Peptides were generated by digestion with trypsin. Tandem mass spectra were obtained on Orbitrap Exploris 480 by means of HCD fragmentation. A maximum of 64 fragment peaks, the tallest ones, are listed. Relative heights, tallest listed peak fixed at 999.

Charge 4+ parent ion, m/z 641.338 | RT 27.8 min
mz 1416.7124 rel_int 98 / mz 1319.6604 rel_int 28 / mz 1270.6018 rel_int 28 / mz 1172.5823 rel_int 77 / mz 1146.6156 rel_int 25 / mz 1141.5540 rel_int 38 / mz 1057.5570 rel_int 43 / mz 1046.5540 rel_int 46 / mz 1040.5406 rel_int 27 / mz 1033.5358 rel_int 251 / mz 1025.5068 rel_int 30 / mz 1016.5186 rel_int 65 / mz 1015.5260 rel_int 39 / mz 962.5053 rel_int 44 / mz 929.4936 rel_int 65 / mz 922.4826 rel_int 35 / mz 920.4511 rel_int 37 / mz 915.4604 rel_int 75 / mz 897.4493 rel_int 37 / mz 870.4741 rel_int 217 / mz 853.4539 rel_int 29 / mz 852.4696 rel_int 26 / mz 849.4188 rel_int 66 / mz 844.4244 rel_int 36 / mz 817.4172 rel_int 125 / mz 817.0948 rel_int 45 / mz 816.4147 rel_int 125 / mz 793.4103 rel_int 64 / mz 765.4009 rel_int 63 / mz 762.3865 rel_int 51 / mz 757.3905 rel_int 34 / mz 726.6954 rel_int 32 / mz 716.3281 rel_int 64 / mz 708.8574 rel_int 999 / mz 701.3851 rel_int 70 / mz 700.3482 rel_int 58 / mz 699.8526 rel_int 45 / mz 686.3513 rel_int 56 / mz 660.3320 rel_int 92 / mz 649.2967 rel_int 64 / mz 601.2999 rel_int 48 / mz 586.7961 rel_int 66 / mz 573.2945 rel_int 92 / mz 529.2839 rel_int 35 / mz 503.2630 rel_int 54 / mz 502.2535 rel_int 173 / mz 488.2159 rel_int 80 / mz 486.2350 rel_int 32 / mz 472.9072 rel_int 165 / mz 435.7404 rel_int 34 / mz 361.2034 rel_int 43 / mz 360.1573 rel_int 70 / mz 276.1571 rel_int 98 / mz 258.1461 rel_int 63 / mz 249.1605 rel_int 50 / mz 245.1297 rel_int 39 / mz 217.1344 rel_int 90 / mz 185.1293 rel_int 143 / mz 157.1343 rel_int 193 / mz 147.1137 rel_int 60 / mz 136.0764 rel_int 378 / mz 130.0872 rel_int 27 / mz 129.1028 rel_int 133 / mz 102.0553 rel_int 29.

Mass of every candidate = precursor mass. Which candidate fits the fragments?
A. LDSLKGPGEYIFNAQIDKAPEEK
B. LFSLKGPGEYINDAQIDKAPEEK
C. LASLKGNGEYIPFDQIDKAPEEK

Option C, LASLKGNGEYIPFDQIDKAPEEK. Per candidate, the matched b and y ions number 11 for A, 11 for B and 26 for C.

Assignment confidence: very high
Assignments: 147.11 y1+, 276.16 y2+, 502.25 y4+, 573.29 y5+, 701.39 y6+, 816.41 y7+, 929.49 y8+, 1057.56 y9+, 529.28 y9++, 1172.58 y10+, 586.80 y10++, 1319.66 y11+, 660.33 y11++, 1416.71 y12+, 708.86 y12++, 472.91 y12+++, 765.40 y13++, 1025.51 y18++, 726.70 y19+++, 793.41 y21+++, 185.13 b2+, 870.47 b9+, 435.74 b9++, 1033.54 b10+, 1146.62 b11+, 817.42 b15++, 129.10 y1-H2O+, 130.09 y1-NH3+, 258.15 y2-H2O+, 1040.54 y9-NH3+, 699.85 y12-H2O++, 700.35 y12-NH3++, 852.47 b9-H2O+, 853.45 b9-NH3+, 1015.53 b10-H2O+, 1016.52 b10-NH3+, 157.13 a2+, 217.13 int PF-CO, 245.13 int PF, 360.16 int PFD, 488.22 int PFDQ, 601.30 int PFDQI, 716.33 int PFDQID, 102.06 Imm-E, 136.08 Imm-Y